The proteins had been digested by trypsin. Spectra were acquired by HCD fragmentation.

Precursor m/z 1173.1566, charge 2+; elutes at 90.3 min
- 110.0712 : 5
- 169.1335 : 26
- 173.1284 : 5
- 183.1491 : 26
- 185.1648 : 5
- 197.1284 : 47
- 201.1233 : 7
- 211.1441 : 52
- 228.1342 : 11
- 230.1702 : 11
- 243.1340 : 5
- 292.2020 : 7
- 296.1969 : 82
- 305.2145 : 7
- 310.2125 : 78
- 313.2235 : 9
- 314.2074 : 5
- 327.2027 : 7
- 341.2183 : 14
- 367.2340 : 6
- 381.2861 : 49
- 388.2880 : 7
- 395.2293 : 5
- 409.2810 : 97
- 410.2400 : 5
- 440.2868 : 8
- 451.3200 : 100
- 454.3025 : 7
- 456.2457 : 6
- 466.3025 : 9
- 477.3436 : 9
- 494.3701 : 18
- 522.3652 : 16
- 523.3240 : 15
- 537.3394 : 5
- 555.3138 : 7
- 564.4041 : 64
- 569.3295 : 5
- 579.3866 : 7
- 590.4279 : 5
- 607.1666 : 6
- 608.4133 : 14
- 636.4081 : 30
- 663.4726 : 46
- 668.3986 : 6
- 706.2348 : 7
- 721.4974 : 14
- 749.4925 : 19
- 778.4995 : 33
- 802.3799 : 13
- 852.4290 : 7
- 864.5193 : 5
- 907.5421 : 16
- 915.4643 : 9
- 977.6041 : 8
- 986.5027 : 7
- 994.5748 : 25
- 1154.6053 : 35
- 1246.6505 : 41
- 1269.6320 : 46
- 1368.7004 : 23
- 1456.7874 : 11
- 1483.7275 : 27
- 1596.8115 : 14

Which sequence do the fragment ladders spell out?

Neutral mass 2344.299 Da (precursor m/z 1173.1566, 2+).

y series, C-terminal end first, starting from the mass of water plus a proton (19.018):
y1 451.3200: +432.3022 = K(+304.21)
y2 564.4041: +113.0841 = L/I
y3 663.4726: +99.0685 = V
y4 778.4995: +115.0269 = D
y5 907.5421: +129.0426 = E
y6 994.5748: +87.0327 = S
y7 1154.6053: +160.0305 = C(+57.02)
y8 1269.6320: +115.0267 = D
y9 1368.7004: +99.0684 = V
y10 1483.7275: +115.0271 = D
y11 1596.8115: +113.0840 = L/I
From the end of the y ladder to the whole peptide (MH+): 748.49 = a gap that this step does not resolve

Starting from a proton (1.007), the b series reads from the N-terminus:
b2 211.1441: +210.1368 = a gap that fits L/I + P (order open)
b3 310.2125: +99.0684 = V
b4 409.2810: +99.0685 = V
b5 522.3652: +113.0842 = L/I
b6 579.3866: +57.0214 = G
b7 636.4081: +57.0215 = G
b8 749.4925: +113.0844 = L/I
b10 977.6041: +228.1116 = a gap that fits D + L/I, or E + V, or M + P (order open)

That gives [210.1368]VVLGGLLDVDC[+57.0215]SEDVLK[+304.2071]; these steps do not settle the rest. L is written for L/I.

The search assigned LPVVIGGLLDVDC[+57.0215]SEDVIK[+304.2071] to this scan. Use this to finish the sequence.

LP weighs 210.137, for the gap of 210.1368.
Its calculated mass is 2344.288 Da, and the precursor gives 2344.299.

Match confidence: high
Annotation:
- int(PV-CO), 169.13
- a2, 183.15
- int(PV), 197.13
- b2, 211.14
- int(IGG), 228.13
- b3-H2O, 292.20
- int(PVV), 296.20
- cleaved tag, 305.21
- b3, 310.21
- int(VIGG), 327.20
- int(IGGL), 341.22
- a4, 381.29
- b4, 409.28
- y1, 451.32
- int(PVVIG), 466.30
- a5, 494.37
- b5, 522.37
- int(PVVIGG), 523.32
- y2, 564.40
- b6, 579.39
- a7, 608.41
- b7, 636.41
- y3, 663.47
- a8, 721.50
- b8, 749.49
- y4, 778.50
- y5, 907.54
- b10, 977.60
- y6, 994.57
- y7, 1154.61
- y8, 1269.63
- y9, 1368.70
- y10, 1483.73
- y11, 1596.81